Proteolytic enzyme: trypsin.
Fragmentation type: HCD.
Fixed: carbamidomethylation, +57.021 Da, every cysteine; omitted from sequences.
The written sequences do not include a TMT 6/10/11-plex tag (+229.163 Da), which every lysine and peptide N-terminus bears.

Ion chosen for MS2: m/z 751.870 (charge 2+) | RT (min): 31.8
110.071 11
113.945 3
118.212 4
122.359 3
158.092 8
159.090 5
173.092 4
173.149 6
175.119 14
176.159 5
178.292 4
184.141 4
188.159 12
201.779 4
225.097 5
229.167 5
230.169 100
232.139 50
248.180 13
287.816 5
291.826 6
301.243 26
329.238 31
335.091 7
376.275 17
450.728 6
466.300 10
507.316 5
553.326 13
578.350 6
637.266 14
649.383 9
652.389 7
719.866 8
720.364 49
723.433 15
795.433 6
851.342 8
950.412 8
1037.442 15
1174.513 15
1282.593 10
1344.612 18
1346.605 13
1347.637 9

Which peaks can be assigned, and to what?
- 230.169: tag ion
- 232.139: y2
- 329.238: b1
- 301.243: a1
- 1174.513: y10
- 1037.442: y9
- 723.433: b5
- 175.119: y1
- 553.326: b3
- 110.071: immonium H
- 466.300: b2
- 158.092: y1-NH3
- 851.342: y7
- 950.412: y8
- 652.389: b4
- 159.090: immonium W

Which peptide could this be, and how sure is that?
- VHSVAWSCDGR | 99%

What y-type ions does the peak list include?
y1, y2, y7, y8, y9 and y10.

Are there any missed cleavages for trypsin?
Missed sites: 0.